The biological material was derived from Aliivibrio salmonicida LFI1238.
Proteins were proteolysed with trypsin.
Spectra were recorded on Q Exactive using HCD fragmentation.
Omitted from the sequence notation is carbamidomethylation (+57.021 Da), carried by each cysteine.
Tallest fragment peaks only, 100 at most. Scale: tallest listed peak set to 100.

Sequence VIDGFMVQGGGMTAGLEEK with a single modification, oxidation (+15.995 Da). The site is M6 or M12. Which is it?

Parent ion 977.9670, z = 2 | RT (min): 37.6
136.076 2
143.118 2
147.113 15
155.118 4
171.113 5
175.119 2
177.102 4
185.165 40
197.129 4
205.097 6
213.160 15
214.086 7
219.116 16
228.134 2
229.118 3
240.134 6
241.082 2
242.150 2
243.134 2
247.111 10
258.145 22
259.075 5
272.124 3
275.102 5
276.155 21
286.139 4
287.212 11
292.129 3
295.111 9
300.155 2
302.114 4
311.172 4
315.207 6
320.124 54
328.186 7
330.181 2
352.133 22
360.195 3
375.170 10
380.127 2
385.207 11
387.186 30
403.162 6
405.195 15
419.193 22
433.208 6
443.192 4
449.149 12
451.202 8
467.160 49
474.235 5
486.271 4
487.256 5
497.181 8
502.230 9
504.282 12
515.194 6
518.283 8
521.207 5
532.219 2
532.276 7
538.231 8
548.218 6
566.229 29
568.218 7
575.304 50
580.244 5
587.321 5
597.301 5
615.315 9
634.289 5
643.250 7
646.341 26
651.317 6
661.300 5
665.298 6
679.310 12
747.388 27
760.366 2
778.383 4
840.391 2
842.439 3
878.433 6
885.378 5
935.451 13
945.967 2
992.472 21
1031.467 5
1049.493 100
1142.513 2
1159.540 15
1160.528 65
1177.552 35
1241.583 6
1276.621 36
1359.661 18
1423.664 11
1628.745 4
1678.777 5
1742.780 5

Supporting ion data: y11 at 1049.493, y12 at 1177.552 and y13 at 1276.621. Fit: M6, not M12. The modification is on M6: VIDGFM(ox)VQGGGMTAGLEEK.

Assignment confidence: 99%
Marked peaks: 147.113 y1 | 276.155 y2 | 405.195 y3 | 518.283 y4 | 575.304 y5 | 646.341 y6 | 747.388 y7 | 878.433 y8 | 935.451 y9 | 992.472 y10 | 1049.493 y11 | 1177.552 y12 | 1276.621 y13 | 1423.664 y14 | 1742.780 y17 | 213.160 b2 | 328.186 b3 | 385.207 b4 | 532.276 b5 | 679.310 b6 | 778.383 b7 | 258.145 y2-H2O | 387.186 y3-H2O | 1159.540 y12-H2O | 1160.528 y12-NH3 | 1359.661 y14-CH4SO | 1678.777 y17-CH4SO | 615.315 b6-CH4SO | 661.300 b6-H2O | 760.366 b7-H2O | 842.439 b8-CH4SO | 185.165 a2 | 504.282 a5 | 651.317 a6 | 945.967 precursor-CH4SO^2 | 143.118 internal GL-CO | 171.113 internal GL | 177.102 internal GF-CO | 205.097 internal GF | 219.116 internal M(ox)V-CO | 228.134 internal VQ | 229.118 internal ID | 242.150 internal AGL | 243.134 internal LE | 247.111 internal M(ox)V | 286.139 internal IDG | 295.111 internal FM(ox) | 300.155 internal GLE | 320.124 internal DGF | 352.133 internal GFM(ox) | 375.170 internal M(ox)VQ | 433.208 internal IDGF | 451.202 internal GFM(ox)V | 467.160 internal DGFM(ox)